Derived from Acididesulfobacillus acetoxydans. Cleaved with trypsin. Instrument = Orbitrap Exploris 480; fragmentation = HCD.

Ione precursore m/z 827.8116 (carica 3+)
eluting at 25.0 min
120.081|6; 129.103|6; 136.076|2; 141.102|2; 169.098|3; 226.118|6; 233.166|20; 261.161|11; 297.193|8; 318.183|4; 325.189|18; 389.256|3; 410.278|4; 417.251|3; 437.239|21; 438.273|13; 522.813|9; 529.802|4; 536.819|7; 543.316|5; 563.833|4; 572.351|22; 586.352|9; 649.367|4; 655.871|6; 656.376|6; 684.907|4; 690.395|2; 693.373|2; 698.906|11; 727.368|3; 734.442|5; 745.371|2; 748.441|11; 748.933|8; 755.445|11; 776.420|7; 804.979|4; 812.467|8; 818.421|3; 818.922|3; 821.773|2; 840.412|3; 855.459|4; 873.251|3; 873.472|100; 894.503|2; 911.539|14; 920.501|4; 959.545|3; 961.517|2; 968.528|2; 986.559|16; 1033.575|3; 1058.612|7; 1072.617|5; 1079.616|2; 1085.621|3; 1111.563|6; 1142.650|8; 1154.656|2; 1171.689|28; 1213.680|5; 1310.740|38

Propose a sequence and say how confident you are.
IFGVKDKANVVPAGVIPPTSSSGIK - very strong

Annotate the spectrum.
imm. F = 120.081 | y1-H2O = 129.103 | internal-PA-CO = 141.102 | internal-PA = 169.098 | internal-PAG = 226.118 | a2 = 233.166 | b2 = 261.161 | b3 = 318.183 | internal-VPAG = 325.189 | a4 = 389.256 | b4 = 417.251 | y9++ = 437.239 | internal-PAGVI = 438.273 | b10++ = 536.819 | y11++ = 543.316 | b11++ = 586.352 | y14++ = 655.871 | y14++ isotope = 656.376 | b14-NH3++ = 690.395 | b14++ = 698.906 | b15++ = 748.441 | y8 = 776.420 | b16++ = 804.979 | y9-H2O = 855.459 | y9 = 873.472 | y19++ = 911.539 | y10 = 986.559 | b10 = 1072.617 | y11 = 1085.621 | y12 = 1142.650 | b11-NH3 = 1154.656 | b11 = 1171.689 | y13 = 1213.680 | y14 = 1310.740